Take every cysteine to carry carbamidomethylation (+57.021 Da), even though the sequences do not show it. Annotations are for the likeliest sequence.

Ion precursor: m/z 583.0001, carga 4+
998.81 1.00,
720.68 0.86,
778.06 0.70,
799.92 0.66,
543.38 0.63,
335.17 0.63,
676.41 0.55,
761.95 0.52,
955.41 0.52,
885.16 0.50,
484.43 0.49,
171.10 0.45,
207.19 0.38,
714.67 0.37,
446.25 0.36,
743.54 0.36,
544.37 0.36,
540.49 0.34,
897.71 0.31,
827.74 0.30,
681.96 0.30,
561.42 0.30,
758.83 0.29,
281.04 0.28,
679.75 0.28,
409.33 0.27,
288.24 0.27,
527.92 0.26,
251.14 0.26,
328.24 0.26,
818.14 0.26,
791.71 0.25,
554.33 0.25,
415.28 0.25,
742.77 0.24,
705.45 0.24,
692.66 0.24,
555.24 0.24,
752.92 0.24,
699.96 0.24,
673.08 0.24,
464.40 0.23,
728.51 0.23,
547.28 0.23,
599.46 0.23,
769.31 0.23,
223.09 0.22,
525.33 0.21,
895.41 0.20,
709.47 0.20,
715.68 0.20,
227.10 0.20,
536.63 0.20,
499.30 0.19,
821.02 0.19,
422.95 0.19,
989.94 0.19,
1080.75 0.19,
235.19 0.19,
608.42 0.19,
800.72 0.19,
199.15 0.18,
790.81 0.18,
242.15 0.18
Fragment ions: y3 at 335.17; y4 at 464.40; y5 at 561.42; y6 at 676.41; y8(2+) at 484.43; y10(2+) at 599.46; y11(2+) at 692.66; y12(2+) at 742.77; y14(2+) at 821.02; y15(2+) at 897.71; y17(2+) at 998.81; y18(3+) at 720.68; b2 at 171.10; b12(2+) at 681.96; b14(2+) at 827.74; b15(2+) at 885.16; b11-H2O(2+) at 608.42
Putative peptide: VAYSDDGVTWTEYKDPETSK with a calcium ion in place of two protons (+37.947 Da) (unlocalised)
Match confidence: high, 90%

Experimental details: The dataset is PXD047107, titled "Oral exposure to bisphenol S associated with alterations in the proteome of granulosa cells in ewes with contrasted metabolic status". The sample was sourced from Ovis aries. The sample: strain: Ile-de-France; material: granulosa cells from preovulatory follicles; fraction: gel band 2. Protein digestion was performed with trypsin. Which instrument? LTQ Orbitrap Velos. Expect fragment mass errors of up to 0.5 m/z.